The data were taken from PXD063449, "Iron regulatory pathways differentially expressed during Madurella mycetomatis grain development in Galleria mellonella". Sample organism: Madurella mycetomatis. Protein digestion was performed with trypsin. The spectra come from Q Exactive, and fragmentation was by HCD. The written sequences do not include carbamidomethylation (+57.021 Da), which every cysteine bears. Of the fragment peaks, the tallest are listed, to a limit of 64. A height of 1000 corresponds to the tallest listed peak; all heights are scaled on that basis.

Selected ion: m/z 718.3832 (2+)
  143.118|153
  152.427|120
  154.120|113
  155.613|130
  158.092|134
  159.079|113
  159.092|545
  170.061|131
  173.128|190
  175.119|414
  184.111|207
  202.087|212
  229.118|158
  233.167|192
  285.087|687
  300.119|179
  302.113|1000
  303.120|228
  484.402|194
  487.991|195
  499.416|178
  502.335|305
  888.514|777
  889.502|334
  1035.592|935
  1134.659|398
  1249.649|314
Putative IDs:
1. WDVFGLSETLLR	90%
Chemical formula: C67H102N16O19
Precursor error: +0.8 ppm
Backbone bonds with an ion: 5 of 11
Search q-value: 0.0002
Protein: Isopenicillin N synthase (MMYC01_200574, A0A175WGJ3)
Explained peaks: 158.09 = y1-17, 159.09 = immonium W, 175.12 = y1, 302.11 = b2, 502.34 = y4, 888.51 = y8, 1035.59 = y9, 1134.66 = y10